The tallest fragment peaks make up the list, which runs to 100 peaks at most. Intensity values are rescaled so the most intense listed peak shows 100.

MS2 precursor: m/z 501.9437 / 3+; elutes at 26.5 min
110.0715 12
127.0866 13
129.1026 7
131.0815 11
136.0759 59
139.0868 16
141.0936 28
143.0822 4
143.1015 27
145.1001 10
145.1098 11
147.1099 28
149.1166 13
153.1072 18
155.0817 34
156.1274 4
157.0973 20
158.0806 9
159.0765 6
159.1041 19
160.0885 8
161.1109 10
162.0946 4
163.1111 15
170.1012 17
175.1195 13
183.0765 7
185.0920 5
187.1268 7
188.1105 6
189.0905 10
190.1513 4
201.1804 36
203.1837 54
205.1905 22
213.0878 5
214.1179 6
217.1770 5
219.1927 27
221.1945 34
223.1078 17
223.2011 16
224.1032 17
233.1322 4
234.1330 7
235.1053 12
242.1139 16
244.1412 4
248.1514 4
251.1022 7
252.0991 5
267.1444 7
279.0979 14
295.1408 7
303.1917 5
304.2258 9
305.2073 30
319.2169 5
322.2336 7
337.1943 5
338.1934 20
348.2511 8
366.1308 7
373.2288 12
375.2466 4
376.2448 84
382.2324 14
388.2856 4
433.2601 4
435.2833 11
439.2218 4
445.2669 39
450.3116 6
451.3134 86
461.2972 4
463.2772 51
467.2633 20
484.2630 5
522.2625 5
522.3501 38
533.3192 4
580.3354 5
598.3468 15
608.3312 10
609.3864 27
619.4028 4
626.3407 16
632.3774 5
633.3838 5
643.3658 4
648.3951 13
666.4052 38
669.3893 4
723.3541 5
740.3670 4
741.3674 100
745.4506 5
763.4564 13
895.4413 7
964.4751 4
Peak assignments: 451.3134 -> y1 +K(+304.21); 522.3501 -> y2 +A; 609.3864 -> y3 +S; 666.4052 -> y4 +G; 763.4564 -> y5 +P; 382.2324 -> y5^2; 376.2448 -> b1 +(+304.21)-A; 463.2772 -> b2 +S; 626.3407 -> b3 +Y; 741.3674 -> b4 +D; 895.4413 -> b6 +PG; 648.3951 -> y4-H2O; 745.4506 -> y5-H2O; 373.2288 -> y5-H2O^2; 445.2669 -> b2-H2O; 608.3312 -> b3-H2O; 723.3541 -> b4-H2O; 348.2511 -> a1; 435.2833 -> a2; 598.3468 -> a3; 127.0866 -> internal PG-CO; 131.0815 -> internal SA-CO; 155.0817 -> internal PG; 159.0765 -> internal SA; 185.0920 -> internal DP-CO; 213.0878 -> internal DP; 223.1078 -> internal SY-CO; 224.1032 -> internal PGS-H2O; 242.1139 -> internal PGS; 251.1022 -> internal SY; 279.0979 -> internal YD; 136.0759 -> imm. Y
First choice: (+304.21)-ASYDPGSAK(+304.21) - confident, 99%
Modified residues: an iTRAQ 8-plex tag on the N-terminus and an iTRAQ 8-plex tag on K9
Formula: C52[13C]14H106N16[15N]2O21
Theoretical neutral mass: 1502.8190 Da
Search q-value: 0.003
Measured neutral mass: 1502.809 Da
Termini: one end was not made by the enzyme
Order not shown by the fragments: none

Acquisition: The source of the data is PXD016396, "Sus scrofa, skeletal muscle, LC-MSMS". The sample was sourced from Sus scrofa domesticus. Experimental condition: run type: fraction series; strain: Duroc x Landrace x Large White crossbred; material: longissimus dorsi skeletal muscle; multiplexed diets: control (1.31% lysine), lysine deficiency (0.83% lysine), lysine rescue, pooled reference; fraction: 8. The protease used was trypsin. The instrument was Orbitrap Fusion, and the fragmentation method was HCD.